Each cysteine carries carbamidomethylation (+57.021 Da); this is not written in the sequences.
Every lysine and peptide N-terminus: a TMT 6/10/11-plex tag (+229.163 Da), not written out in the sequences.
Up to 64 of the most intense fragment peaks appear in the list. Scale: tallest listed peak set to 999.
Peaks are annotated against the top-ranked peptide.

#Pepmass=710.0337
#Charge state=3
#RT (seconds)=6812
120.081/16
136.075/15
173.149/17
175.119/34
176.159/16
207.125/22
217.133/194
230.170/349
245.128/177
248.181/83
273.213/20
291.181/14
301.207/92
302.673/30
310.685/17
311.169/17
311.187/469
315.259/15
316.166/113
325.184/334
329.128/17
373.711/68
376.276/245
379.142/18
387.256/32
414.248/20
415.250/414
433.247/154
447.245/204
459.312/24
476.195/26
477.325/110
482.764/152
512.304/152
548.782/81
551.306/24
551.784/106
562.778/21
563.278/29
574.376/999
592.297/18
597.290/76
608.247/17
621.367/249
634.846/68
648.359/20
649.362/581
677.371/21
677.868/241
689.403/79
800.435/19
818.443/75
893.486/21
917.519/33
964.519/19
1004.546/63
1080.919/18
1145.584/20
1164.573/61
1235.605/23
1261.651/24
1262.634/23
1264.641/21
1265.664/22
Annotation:
- y1, 376.276
- y2, 477.325
- y3, 574.376
- y4, 689.403
- y5, 818.443
- y6, 917.519
- y7, 1004.546
- y8, 1164.573
- y9, 1235.605
- b1, 301.207
- b2, 415.250
- b3, 512.304
- b4, 649.362
- b4 2+, 325.184
- b5 2+, 373.711
- b6, 893.486
- b6 2+, 447.245
- b7, 964.519
- b7 2+, 482.764
- b8 2+, 562.778
- y2-H2O, 459.312
- y5-H2O, 800.435
- b9-H2O 2+, 597.290
- a1, 273.213
- a2, 387.256
- a4, 621.367
- int(PF-CO), 217.133
- int(PF), 245.128
- int(PFA), 316.166
- int(FAC), 379.142
- int(PFAC), 476.195
- immonium F, 120.081
- intact tag, 230.170
- b8 2+ iso1, 563.278
Best candidate: ANPHPFACSVEDPTK (confidence 0.99)
Modifications: only the fixed ones | Molecular formula: C88[13C]8H148N22[15N]2O28S | Bond coverage: 14 of 14 | Source protein: Sorting nexin-33 (SNX33, Q8WV41) | Position in protein: 225-239 | Neutral mass: 2127.079 Da

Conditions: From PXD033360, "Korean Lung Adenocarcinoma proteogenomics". In terms of species, the sample is from Homo sapiens. Experimental condition: material: lung tissue; clinical group: never-smoker lung adenocarcinoma without EGFR or ALK alteration; extract: tryptic peptides, high-pH reversed-phase fraction, global proteome; fraction: 11. The enzyme used for digestion was trypsin. Spectra from Q Exactive, fragmentation method HCD.